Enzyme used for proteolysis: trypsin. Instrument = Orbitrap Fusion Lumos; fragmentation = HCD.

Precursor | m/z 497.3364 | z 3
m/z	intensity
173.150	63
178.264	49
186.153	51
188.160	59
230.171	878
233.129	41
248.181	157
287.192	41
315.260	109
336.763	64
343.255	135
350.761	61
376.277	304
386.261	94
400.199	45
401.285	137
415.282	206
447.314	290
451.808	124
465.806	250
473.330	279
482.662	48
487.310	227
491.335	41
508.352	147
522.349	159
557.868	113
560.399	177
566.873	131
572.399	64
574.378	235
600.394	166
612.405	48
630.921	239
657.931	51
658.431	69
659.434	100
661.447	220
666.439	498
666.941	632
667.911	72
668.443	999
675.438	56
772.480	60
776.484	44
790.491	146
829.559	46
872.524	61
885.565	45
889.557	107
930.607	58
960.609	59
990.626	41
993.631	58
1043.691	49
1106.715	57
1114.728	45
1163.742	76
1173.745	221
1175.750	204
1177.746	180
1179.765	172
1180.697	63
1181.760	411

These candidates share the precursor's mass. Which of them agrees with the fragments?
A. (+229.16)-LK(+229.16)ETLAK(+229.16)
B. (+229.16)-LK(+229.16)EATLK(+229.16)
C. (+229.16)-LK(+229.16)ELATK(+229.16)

Answer A: (+229.16)-LK(+229.16)ETLAK(+229.16). The matched b and y ions number 16 for A, 10 for B and 10 for C.

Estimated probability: 0.99
Ions assigned: 376.277 is y1; 447.314 is y2; 560.399 is y3; 661.447 is y4; 790.491 is y5; 574.378 is y6 2+; 343.255 is b1; 350.761 is b2 2+; 829.559 is b3; 415.282 is b3 2+; 930.607 is b4; 465.806 is b4 2+; 1043.691 is b5; 522.349 is b5 2+; 1114.728 is b6; 557.868 is b6 2+; 772.480 is y5-H2O; 315.260 is a1; 491.335 is parent-H2O 3+; 230.171 is tag ion